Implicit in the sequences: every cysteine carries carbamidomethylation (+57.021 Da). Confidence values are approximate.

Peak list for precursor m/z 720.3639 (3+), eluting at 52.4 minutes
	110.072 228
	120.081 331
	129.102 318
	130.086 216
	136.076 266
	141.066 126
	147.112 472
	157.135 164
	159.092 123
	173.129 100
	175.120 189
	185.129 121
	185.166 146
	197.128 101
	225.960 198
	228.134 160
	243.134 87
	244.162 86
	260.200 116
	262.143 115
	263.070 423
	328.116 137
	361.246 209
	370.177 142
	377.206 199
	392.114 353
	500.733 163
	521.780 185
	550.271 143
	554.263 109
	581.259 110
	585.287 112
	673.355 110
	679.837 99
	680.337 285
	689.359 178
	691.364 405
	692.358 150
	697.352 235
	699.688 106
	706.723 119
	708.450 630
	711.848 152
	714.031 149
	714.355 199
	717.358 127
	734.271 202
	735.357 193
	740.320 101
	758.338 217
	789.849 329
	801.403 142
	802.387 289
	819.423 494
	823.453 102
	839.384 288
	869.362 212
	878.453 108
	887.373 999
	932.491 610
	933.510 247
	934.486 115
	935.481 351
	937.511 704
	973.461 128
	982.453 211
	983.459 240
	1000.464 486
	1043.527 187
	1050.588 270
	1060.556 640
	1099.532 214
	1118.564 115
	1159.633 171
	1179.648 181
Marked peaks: 147.112 y1 +K, 377.206 y3 +TE, 691.364 y6 +NSL, 819.423 y7 +Q, 932.491 y8 +L, 1060.556 y9 +Q, 1159.633 y10 +V, 758.338 b8, 887.373 b9 +E, 1000.464 b10 +L, 1099.532 b11 +V, 129.102 y1-H2O, 130.086 y1-NH3, 673.355 y6-H2O, 801.403 y7-H2O, 802.387 y7-NH3, 1043.527 y9-NH3, 521.780 y9-H2O 2+, 740.320 b8-H2O, 869.362 b9-H2O, 982.453 b10-H2O, 714.355 precursor-H2O 3+, 983.459 b10-H2O 13C
Best match: TPQSDGTAELVQLQNSLTEK
Assignment confidence: 90%
Modified residues: none
Elemental formula: C90H151N25O36
Precursor error: -2.5 ppm
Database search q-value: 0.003
Observed mass: 2158.070 Da
Cleavage: one end was not made by the enzyme
Order not fixed by the main ion series: T1-A8, N15-L17, T18-E19

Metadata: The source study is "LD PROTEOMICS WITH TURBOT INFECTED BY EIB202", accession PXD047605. Origin (species): Scophthalmus maximus. Liver homogenised in sucrose buffer, lipid droplets purified by ultracentrifugation and washing, proteins extracted; 4D label-free LC-MS/MS on Q Exactive HF. The sample was digested using trypsin. Fragmentation was carried out by HCD, with Q Exactive HF as the instrument.